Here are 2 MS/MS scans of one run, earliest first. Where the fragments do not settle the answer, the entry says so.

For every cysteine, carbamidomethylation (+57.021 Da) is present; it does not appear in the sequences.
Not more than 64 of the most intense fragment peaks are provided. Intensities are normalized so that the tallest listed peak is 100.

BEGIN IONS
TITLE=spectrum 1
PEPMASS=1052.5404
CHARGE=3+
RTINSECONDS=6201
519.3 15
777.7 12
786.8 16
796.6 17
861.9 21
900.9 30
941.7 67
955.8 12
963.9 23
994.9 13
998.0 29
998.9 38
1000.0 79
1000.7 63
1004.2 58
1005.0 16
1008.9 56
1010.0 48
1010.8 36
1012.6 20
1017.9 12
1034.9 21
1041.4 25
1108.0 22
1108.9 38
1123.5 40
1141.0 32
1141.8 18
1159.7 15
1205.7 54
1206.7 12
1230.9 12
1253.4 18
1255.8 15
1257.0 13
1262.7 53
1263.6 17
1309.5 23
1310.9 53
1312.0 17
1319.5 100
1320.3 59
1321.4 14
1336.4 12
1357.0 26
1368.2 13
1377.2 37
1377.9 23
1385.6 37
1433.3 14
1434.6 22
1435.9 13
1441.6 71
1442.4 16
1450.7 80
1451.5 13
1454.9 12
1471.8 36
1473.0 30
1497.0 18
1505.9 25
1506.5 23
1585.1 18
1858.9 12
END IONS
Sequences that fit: {"KQFNNN[+0.9840]PTTIAGFHLDTDQAPVLDELKK": "speculative", "KQFN[+0.9840]NNPTTIAGFHLDTDQAPVLDELKK": "speculative", "KQFNN[+0.9840]NPTTIAGFHLDTDQAPVLDELKK": "speculative"}
The peaks do not settle the modification site.
Peaks accounted for, taking the likeliest candidate:
777.7,b14-H2O++
786.8,b14++
861.9,y15++
900.9,b16++
941.7,y8+
963.9,y17++
998.9,y18++
1004.2,b27+++
1008.9,b18++
1012.6,y9+
1108.0,b20++
1141.0,y10+
1141.8,y10+ iso1
1159.7,b10+
1230.9,b11+
1255.8,y11+
1262.7,y23++ or b23++
1357.0,y12+
1441.6,b26++
1450.7,y26++
1454.9,y13-NH3+
1471.8,y13+
1585.1,y14+

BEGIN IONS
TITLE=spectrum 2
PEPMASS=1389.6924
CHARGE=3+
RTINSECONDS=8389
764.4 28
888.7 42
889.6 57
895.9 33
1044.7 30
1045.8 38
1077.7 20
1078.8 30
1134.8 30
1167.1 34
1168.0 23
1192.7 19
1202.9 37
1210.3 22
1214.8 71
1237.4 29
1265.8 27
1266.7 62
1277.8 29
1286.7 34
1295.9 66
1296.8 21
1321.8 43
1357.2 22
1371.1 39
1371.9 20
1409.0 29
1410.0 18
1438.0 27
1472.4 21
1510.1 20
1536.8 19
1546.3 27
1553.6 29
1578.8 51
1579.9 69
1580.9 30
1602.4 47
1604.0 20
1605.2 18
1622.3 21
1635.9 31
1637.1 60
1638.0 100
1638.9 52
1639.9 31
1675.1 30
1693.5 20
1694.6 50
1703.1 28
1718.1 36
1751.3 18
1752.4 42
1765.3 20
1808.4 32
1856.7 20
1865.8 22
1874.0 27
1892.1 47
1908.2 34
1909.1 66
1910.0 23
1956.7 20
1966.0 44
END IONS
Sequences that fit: unidentified

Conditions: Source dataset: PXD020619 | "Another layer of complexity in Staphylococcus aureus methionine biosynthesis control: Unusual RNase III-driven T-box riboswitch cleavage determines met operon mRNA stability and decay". Sampled organism(s): Staphylococcus aureus subsp. aureus str. Newman. Experimental condition: strain: Newman; material: cells; medium: chemically defined medium without methionine; treatment: methionine addition after methionine deprivation; dose: 10 mM methionine; time: 240 min after methionine addition; method: Orbitrap Elite, label-free. Protease used: trypsin. Acquired with CID fragmentation. The fragment scans are low resolution (about ±0.5 m/z).